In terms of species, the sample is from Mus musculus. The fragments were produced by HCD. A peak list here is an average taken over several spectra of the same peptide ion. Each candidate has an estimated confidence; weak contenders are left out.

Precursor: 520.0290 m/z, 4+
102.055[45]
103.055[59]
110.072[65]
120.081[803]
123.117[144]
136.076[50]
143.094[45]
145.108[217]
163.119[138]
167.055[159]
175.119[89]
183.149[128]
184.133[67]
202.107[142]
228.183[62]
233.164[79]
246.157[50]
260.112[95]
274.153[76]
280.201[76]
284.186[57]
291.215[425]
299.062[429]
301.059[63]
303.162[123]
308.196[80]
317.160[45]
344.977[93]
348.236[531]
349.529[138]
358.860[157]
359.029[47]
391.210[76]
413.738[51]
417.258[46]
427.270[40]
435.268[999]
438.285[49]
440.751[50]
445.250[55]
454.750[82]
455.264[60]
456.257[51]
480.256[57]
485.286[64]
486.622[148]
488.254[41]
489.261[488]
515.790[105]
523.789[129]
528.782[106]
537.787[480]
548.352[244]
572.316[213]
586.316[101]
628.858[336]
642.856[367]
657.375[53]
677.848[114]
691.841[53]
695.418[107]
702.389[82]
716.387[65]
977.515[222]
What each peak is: 291.215 y1, 348.236 y2, 435.268 y3, 548.352 y4, 695.418 y5, 274.153 b1, 454.750 b6^2, 691.841 b10^2, 417.258 y3-18, 977.515 b7-98, 489.261 b7-98^2, 537.787 b8-98^2, 586.316 b9-98^2, 642.856 b10-98^2, 716.387 b11-98^2, 246.157 a1, 308.196 internal-PPI, 455.264 internal-PPIF, 102.055 imm(E), 120.081 imm(F), 145.108 tag ion
Interpretation: (itraq4)-ESTSSK(itraq4)S(ph)PPIFLSGK(itraq4) - fair; or (itraq4)-ES(ph)TSSK(itraq4)SPPIFLSGK(itraq4) - speculative; or (itraq4)-ESTS(ph)SK(itraq4)SPPIFLSGK(itraq4) - speculative; or (itraq4)-EST(ph)SSK(itraq4)SPPIFLSGK(itraq4) - speculative